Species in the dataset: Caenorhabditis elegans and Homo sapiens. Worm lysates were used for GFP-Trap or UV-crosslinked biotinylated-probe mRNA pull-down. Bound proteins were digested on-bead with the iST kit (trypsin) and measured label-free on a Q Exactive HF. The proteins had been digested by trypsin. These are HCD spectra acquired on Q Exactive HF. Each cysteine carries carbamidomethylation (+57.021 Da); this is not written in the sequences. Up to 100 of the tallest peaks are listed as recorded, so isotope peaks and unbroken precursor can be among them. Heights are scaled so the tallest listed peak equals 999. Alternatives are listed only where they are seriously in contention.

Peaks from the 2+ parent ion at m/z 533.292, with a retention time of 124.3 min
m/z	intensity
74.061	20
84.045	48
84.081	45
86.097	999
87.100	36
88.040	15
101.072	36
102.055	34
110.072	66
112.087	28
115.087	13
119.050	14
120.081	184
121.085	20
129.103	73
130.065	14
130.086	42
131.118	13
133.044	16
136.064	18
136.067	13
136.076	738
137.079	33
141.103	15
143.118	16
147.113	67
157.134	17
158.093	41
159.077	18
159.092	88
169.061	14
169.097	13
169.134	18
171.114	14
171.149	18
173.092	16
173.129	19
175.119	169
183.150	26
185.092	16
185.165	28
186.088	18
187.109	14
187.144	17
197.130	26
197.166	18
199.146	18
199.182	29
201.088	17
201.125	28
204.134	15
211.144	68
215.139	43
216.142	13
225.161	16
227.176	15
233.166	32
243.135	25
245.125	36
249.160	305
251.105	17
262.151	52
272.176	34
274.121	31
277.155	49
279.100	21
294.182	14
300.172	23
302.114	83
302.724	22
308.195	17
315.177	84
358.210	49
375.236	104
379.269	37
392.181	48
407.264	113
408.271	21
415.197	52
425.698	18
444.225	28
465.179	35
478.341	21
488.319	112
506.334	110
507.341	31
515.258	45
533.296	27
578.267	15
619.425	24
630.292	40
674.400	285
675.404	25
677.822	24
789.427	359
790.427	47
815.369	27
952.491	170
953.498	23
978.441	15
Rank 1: IYDWILSR
P(correct): 99%
Molecular formula: C51H76N12O13 | Intensity explained: 68% | Backbone bonds with an ion: 7 of 7 | Neutral mass: 1064.569 Da | Stretches of unproven order: none
Ions assigned: 175.119 y1 | 262.151 y2 | 375.236 y3 | 488.319 y4 | 674.400 y5 | 789.427 y6 | 952.491 y7 | 277.155 b2 | 392.181 b3 | 578.267 b4 | 158.093 y1-NH3 | 245.125 y2-NH3 | 358.210 y3-NH3 | 249.160 a2 | 173.129 internal-LS-CO | 199.182 internal-IL-CO | 201.125 internal-LS | 227.176 internal-IL | 251.105 internal-YD-CO | 272.176 internal-WI-CO | 274.121 internal-DW-CO | 279.100 internal-YD | 300.172 internal-WI | 302.114 internal-DW | 415.197 internal-DWI | 465.179 internal-YDW | 86.097 imm(L/I) | 88.040 imm(D) | 112.087 imm(R-NH3) | 136.076 imm(Y) | 159.092 imm(W) | 87.100 imm(L/I) M+1 | 137.079 imm(Y) M+1 | 675.404 y5 M+1 | 790.427 y6 M+1 | 953.498 y7 M+1